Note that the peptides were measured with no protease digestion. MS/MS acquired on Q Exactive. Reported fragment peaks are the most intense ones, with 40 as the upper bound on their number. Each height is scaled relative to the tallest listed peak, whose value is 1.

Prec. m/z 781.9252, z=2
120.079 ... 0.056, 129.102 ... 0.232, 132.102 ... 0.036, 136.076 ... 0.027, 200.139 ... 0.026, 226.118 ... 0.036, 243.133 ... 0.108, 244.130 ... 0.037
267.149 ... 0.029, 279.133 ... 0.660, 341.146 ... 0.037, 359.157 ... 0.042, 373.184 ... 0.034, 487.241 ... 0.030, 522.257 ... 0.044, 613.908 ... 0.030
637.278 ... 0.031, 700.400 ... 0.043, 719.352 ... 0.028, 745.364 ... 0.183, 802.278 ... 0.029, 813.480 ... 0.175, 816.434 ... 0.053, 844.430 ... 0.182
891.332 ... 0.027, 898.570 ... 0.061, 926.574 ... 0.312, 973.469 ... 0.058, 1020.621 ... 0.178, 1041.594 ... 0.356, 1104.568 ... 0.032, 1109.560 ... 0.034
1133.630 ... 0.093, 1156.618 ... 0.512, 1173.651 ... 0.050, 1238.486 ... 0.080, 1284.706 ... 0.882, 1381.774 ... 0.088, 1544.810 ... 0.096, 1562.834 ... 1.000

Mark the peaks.
279.133 is y2 +PY; 522.257 is y4 +DK; 637.278 is y5 +D; 700.400 is b6; 813.480 is b7 +L; 926.574 is b8 +I; 1041.594 is b9 +D; 1156.618 is b10 +D; 1284.706 is b11 +K; 1381.774 is b12 +P; 898.570 is a8; 1562.834 is parent; 243.133 is int EL; 244.130 is int DK; 359.157 is int DDK; 373.184 is int SRE; 136.076 is Y immonium

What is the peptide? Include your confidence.
LSRELTLIDDKPY (confidence 0.99)

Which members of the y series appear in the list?
y2, y4 and y5.

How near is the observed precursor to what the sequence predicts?
The calculated m/z comes out at 781.9249, for an error of +0.4 ppm.

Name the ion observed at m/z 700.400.
The peak at m/z 700.400 is the ion b6, which here means the first 6 residues (LSRELT), charge 1+.